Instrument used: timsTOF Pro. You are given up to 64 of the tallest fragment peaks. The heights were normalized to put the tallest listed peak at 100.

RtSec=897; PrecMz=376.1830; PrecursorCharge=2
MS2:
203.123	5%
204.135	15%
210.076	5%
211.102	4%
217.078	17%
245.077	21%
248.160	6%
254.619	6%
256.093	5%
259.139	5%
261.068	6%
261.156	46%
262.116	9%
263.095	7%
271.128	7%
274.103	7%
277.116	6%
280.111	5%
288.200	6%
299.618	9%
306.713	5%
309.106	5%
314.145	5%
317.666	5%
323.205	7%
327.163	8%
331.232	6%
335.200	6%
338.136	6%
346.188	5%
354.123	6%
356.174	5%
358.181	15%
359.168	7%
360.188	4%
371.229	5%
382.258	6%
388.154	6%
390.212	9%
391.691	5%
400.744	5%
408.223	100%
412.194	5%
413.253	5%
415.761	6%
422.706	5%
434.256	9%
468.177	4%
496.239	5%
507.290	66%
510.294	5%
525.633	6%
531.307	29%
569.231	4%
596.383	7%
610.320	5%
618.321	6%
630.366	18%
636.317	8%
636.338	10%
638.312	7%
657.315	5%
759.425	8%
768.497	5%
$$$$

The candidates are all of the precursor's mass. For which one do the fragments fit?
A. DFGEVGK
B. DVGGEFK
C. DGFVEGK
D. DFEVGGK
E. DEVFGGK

Answer: E

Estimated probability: 0.99
Matched peaks: 204.135 is y2; 217.078 is a2; 245.077 is b2; 261.156 is y3; 390.212 is y4-H2O; 408.223 is y4; 507.290 is y5; 618.321 is y6-H2O; 636.338 is y6